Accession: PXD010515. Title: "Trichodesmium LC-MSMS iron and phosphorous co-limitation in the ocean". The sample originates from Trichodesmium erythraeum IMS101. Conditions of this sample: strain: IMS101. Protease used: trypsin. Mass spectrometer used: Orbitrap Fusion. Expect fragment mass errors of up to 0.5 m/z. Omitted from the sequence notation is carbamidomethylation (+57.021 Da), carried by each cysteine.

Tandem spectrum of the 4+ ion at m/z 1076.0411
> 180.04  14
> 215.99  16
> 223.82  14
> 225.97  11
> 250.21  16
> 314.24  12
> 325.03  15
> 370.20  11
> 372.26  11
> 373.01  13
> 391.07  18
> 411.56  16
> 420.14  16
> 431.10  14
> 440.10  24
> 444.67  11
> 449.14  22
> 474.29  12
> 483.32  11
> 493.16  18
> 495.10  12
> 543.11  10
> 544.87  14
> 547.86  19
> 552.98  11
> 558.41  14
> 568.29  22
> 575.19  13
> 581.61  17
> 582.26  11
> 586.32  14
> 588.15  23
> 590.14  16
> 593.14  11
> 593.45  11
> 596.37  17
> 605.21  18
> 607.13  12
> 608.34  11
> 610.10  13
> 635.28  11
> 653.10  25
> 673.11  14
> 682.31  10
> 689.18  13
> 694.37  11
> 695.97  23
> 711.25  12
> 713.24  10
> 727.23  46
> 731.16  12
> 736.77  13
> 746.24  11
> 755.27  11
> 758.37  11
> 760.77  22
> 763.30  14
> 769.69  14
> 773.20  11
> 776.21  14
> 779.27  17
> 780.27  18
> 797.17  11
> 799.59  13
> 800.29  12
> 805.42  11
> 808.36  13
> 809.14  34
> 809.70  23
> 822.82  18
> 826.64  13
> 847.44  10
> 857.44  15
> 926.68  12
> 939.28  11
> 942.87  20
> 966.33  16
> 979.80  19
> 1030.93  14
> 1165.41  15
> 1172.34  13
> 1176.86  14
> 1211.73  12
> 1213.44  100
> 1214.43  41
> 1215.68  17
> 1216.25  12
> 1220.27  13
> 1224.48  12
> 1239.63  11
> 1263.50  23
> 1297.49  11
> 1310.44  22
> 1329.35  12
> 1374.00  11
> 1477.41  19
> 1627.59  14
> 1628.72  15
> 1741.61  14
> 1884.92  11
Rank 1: QDFTTTNPQQVDYVAVSPVQVVSVATSLIPFLEHDDANR, probability 0.85
Mods: none
Formula: C190H294N50O64
Precursor error: +1.5 ppm
Bond coverage: 10 of 38
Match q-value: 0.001
Source protein: DNA-directed RNA polymerase subunit beta (rpoB, Q110H1)
Protein positions: 506-544
Organism: Trichodesmium erythraeum
Precursor neutral mass: 4300.135 Da
Residues whose order the peaks leave open: Q1-F3, P8-A15, V16-V22, S23-A25, T26-I29, P30-E33, D35-R39
Ion assignments: [(215.99, "a2"), (225.97, "b2-H2O"), (373.01, "b3-H2O"), (391.07, "b3"), (575.19, "b5-H2O"), (590.14, "y5"), (593.14, "b5"), (694.37, "b6"), (727.23, "y6"), (808.36, "b7"), (1165.41, "y32^3"), (1213.44, "y10"), (1214.43, "y10 iso1"), (1297.49, "y24^2"), (1627.59, "y14"), (1628.72, "y14 iso1"), (1884.92, "y17")]